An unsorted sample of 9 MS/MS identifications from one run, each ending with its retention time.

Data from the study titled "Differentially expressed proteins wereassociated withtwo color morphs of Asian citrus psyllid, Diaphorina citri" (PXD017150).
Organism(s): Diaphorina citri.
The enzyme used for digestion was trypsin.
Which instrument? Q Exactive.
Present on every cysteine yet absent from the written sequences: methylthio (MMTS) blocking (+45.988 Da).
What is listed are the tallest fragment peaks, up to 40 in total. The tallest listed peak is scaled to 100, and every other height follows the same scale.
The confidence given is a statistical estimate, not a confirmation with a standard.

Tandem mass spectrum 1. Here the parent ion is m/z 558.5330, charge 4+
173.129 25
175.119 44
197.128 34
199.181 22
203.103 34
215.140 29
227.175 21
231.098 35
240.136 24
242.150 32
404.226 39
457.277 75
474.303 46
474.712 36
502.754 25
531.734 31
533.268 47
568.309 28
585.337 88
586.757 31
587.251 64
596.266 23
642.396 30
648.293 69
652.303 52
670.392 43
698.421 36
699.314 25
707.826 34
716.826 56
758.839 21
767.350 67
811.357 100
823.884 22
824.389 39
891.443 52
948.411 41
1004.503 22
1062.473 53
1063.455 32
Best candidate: KQSLQLTELQNHYDETQR (very strong)
Matched peaks: [(175.119, "y1"), (404.226, "y3"), (533.268, "y4"), (648.293, "y5"), (811.357, "y6"), (948.411, "y7"), (474.712, "y7 2+"), (531.734, "y8 2+"), (652.303, "y10 2+"), (716.826, "y11 2+"), (767.350, "y12 2+"), (823.884, "y13 2+"), (457.277, "b4"), (585.337, "b5"), (698.421, "b6"), (586.757, "y9-H2O 2+"), (587.251, "y9-NH3 2+"), (707.826, "y11-H2O 2+"), (758.839, "y12-NH3 2+"), (240.136, "b2-NH3"), (568.309, "b5-NH3"), (197.128, "int(LT-H2O)"), (203.103, "int(TE-CO)"), (215.140, "int(LT)"), (231.098, "int(TE)"), (242.150, "int(LQ)"), (824.389, "y13 2+ isotope")]
Elution time: 31.4 minutes

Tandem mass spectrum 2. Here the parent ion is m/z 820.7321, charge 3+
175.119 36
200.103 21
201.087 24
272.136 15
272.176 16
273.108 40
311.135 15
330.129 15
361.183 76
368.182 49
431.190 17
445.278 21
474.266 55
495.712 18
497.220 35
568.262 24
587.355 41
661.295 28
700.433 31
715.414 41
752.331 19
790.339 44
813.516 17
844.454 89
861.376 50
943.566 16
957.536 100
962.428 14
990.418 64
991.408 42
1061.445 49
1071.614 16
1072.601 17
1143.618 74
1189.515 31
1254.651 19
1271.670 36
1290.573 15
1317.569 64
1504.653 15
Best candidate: RDPYEEAEAQQWIEQIIGER (very strong)
Matched peaks: [(175.119, "y1"), (361.183, "y3"), (474.266, "y4"), (587.355, "y5"), (715.414, "y6"), (844.454, "y7"), (957.536, "y8"), (1143.618, "y9"), (1271.670, "y10"), (272.136, "b2"), (661.295, "b5"), (790.339, "b6"), (861.376, "b7"), (431.190, "b7 2+"), (990.418, "b8"), (495.712, "b8 2+"), (1189.515, "b10"), (1317.569, "b11"), (752.331, "b12 2+"), (1254.651, "y10-NH3"), (962.428, "a8"), (200.103, "int(AQ)"), (201.087, "int(EA)"), (330.129, "int(EEA)")]
Elution time: 79.2 minutes

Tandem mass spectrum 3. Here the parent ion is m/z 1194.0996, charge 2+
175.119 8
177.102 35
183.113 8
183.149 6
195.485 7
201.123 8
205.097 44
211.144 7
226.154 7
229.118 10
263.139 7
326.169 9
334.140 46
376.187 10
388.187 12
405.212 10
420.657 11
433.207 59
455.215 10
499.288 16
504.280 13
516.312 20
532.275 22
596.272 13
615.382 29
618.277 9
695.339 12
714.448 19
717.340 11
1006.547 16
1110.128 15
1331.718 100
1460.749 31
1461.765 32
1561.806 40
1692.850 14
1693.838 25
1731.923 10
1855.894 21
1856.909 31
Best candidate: GFEVVYMTEPIDEYVVQQLK (very strong)
Matched peaks: [(516.312, "y4"), (615.382, "y5"), (714.448, "y6"), (1006.547, "y8"), (1331.718, "y11"), (1460.749, "y12"), (1561.806, "y13"), (1692.850, "y14"), (205.097, "b2"), (334.140, "b3"), (433.207, "b4"), (532.275, "b5"), (695.339, "b6"), (499.288, "y4-NH3"), (177.102, "a2"), (405.212, "a4"), (504.280, "a5"), (183.149, "int(PI-CO)"), (201.123, "int(EV-CO)"), (211.144, "int(PI)"), (229.118, "int(EV)"), (263.139, "int(VY)"), (326.169, "int(PID)"), (376.187, "int(FEV)"), (455.215, "int(EPID)"), (618.277, "int(PIDEY)"), (717.340, "int(PIDEYV)"), (1461.765, "y12 isotope")]
Elution time: 82.6 minutes

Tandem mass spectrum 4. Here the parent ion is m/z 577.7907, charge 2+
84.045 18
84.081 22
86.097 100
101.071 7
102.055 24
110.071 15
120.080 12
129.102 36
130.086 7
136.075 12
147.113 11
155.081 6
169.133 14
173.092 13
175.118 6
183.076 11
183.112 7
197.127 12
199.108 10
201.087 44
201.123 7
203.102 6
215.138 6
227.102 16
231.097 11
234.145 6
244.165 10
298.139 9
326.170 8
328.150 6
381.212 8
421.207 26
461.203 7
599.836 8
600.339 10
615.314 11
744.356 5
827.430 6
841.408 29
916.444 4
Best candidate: EAIPEAYFSK (very strong)
Matched peaks: [(147.113, "y1"), (234.145, "y2"), (381.212, "y3"), (615.314, "y5"), (744.356, "y6"), (841.408, "y7"), (421.207, "y7 2+"), (201.087, "b2"), (129.102, "y1-H2O"), (130.086, "y1-NH3"), (183.076, "b2-H2O"), (102.055, "a1"), (173.092, "a2"), (199.108, "int(PE-CO)"), (227.102, "int(PE)"), (298.139, "int(PEA)"), (461.203, "int(PEAY)"), (84.045, "immonium E-H2O"), (84.081, "immonium K-NH3"), (86.097, "immonium L/I"), (120.080, "immonium F"), (136.075, "immonium Y")]
Elution time: 39.1 minutes

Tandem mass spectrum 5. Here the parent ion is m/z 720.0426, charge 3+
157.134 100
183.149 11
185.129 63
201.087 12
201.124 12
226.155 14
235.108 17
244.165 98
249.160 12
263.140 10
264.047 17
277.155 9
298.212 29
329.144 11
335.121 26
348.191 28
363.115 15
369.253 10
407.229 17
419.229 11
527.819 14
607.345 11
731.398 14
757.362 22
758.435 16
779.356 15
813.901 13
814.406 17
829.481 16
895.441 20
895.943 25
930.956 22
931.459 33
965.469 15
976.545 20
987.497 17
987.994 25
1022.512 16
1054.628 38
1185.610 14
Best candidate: AIIAYLAEQYGKDDSLYPK (very strong)
Matched peaks: [(244.165, "y2"), (407.229, "y3"), (607.345, "y5"), (1022.512, "y9"), (757.362, "y13 2+"), (813.901, "y14 2+"), (895.441, "y15 2+"), (930.956, "y16 2+"), (987.497, "y17 2+"), (185.129, "b2"), (298.212, "b3"), (369.253, "b4"), (226.155, "y2-H2O"), (157.134, "a2"), (201.087, "int(AE)"), (201.124, "int(SL)"), (235.108, "int(AY)"), (249.160, "int(YL-CO)"), (277.155, "int(YL)"), (329.144, "int(AEQ)"), (348.191, "int(IAY)"), (419.229, "int(AYLA)"), (814.406, "y14 2+ isotope"), (895.943, "y15 2+ isotope"), (931.459, "y16 2+ isotope"), (987.994, "y17 2+ isotope")]
Another precursor seems to contribute: CGGVVFAAEQVLAK [z=2] - b3 264.047, b4 363.115, y8 829.481, y9 976.545
Elution time: 61.2 minutes

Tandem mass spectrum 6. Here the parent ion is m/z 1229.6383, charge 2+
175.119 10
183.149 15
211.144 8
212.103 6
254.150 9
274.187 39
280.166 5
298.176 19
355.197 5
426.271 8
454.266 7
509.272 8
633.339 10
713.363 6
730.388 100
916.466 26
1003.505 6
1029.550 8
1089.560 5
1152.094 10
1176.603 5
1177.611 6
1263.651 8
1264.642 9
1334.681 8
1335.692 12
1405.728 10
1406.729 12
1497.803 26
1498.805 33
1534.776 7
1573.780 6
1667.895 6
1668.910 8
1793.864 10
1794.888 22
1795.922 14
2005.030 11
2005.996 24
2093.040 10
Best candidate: GVPISPNPYQAASFIWPPFDVR (very strong)
Matched peaks: [(175.119, "y1"), (274.187, "y2"), (633.339, "y5"), (730.388, "y6"), (916.466, "y7"), (1029.550, "y8"), (1263.651, "y10"), (1334.681, "y11"), (1405.728, "y12"), (254.150, "b3"), (454.266, "b5"), (713.363, "y6-NH3"), (1177.611, "b12-H2O"), (1264.642, "b13-H2O"), (426.271, "a5"), (183.149, "int(PI-CO)"), (211.144, "int(PI)"), (212.103, "int(PN)"), (280.166, "int(PIS-H2O)"), (298.176, "int(PIS)"), (509.272, "int(PISPN)"), (1335.692, "y11 isotope"), (1406.729, "y12 isotope")]
Elution time: 83.3 minutes

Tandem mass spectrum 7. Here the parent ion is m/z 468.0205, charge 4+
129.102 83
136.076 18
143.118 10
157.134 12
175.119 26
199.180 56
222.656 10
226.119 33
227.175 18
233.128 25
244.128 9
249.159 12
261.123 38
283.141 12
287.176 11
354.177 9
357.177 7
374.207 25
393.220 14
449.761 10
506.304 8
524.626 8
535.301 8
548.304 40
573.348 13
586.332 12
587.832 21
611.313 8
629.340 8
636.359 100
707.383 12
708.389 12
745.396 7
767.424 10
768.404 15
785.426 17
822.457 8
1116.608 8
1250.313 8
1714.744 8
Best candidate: ILAGDKPYILPDELRR (very strong)
Matched peaks: [(175.119, "y1"), (222.656, "y3 2+"), (573.348, "y4"), (287.176, "y4 2+"), (785.426, "y6"), (393.220, "y6 2+"), (449.761, "y7 2+"), (506.304, "y8 2+"), (587.832, "y9 2+"), (636.359, "y10 2+"), (524.626, "y13 3+"), (548.304, "y14 3+"), (227.175, "b2"), (767.424, "y6-H2O"), (768.404, "y6-NH3"), (199.180, "a2"), (233.128, "int(PY-CO)"), (244.128, "int(DK)"), (261.123, "int(PY)"), (357.177, "int(LAGD)"), (374.207, "int(PYI)"), (611.313, "int(PDELR)"), (136.076, "immonium Y")]
Elution time: 43.3 minutes

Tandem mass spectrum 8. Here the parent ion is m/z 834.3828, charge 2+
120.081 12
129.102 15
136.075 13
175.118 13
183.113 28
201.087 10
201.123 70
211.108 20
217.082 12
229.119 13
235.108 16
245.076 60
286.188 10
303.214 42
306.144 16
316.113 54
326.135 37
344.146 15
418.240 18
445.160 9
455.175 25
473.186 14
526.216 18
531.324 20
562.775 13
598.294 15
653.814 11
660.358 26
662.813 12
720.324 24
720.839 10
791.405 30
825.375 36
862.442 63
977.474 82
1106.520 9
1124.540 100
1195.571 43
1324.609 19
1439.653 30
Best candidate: EVDEAFDAMEIDRK (very strong)
Matched peaks: [(303.214, "y2"), (418.240, "y3"), (531.324, "y4"), (660.358, "y5"), (791.405, "y6"), (862.442, "y7"), (977.474, "y8"), (1124.540, "y9"), (562.775, "y9 2+"), (1195.571, "y10"), (598.294, "y10 2+"), (1324.609, "y11"), (662.813, "y11 2+"), (1439.653, "y12"), (720.324, "y12 2+"), (229.119, "b2"), (344.146, "b3"), (473.186, "b4"), (129.102, "y1-H2O"), (286.188, "y2-NH3"), (1106.520, "y9-H2O"), (653.814, "y11-H2O 2+"), (211.108, "b2-H2O"), (326.135, "b3-H2O"), (455.175, "b4-H2O"), (526.216, "b5-H2O"), (201.123, "a2"), (825.375, "precursor-H2O 2+"), (201.087, "int(EA)"), (217.082, "int(DE-CO)"), (245.076, "int(DE)"), (316.113, "int(DEA)"), (120.081, "immonium F")]
Elution time: 40.0 minutes

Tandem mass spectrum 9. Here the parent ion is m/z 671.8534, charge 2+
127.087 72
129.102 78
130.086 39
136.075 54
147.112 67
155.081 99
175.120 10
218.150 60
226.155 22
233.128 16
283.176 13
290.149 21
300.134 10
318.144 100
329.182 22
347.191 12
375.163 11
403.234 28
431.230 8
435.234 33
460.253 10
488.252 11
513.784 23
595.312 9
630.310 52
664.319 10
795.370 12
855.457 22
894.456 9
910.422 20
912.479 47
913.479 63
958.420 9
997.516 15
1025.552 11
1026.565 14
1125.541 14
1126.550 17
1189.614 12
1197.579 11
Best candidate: GPYLGPKPADEAK (very strong)
Matched peaks: [(147.112, "y1"), (218.150, "y2"), (347.191, "y3"), (630.310, "y6"), (855.457, "y8"), (912.479, "y9"), (1025.552, "y10"), (155.081, "b2"), (318.144, "b3"), (431.230, "b4"), (488.252, "b5"), (1125.541, "b11"), (129.102, "y1-H2O"), (130.086, "y1-NH3"), (329.182, "y3-H2O"), (894.456, "y9-H2O"), (300.134, "b3-H2O"), (127.087, "a2"), (290.149, "a3"), (403.234, "a4"), (460.253, "a5"), (226.155, "int(PK)"), (283.176, "int(GPK)"), (136.075, "immonium Y"), (1126.550, "b11 isotope")]
Elution time: 16.9 minutes